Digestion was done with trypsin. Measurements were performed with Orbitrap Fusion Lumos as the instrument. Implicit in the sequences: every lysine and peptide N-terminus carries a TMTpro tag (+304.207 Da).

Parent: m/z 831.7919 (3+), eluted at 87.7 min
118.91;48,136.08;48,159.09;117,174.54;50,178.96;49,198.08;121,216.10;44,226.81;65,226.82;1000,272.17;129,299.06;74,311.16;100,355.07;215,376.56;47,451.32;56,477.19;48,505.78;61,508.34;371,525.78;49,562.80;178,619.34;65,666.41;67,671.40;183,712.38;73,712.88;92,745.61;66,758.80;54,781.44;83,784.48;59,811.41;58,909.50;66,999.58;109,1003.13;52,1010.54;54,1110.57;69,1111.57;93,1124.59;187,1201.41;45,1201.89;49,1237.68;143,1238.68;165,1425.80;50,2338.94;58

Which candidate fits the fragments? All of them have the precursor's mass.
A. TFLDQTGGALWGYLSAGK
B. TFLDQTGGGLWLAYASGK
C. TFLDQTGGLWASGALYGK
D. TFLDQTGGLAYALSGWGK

C. Count the b and y ions that match: 8 for A, 7 for B, 11 for C and 8 for D.

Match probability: 0.99
Explained peaks:
m/z 136.08: immonium Y
m/z 159.09: immonium W
m/z 216.10: TGG internal
m/z 451.32: y1
m/z 508.34: y2
m/z 666.41: b3
m/z 671.40: y3
m/z 781.44: b4
m/z 784.48: y4
m/z 909.50: b5
m/z 999.58: y7
m/z 1010.54: b6
m/z 1124.59: b8
m/z 1237.68: b9
m/z 1238.68: y9-H2O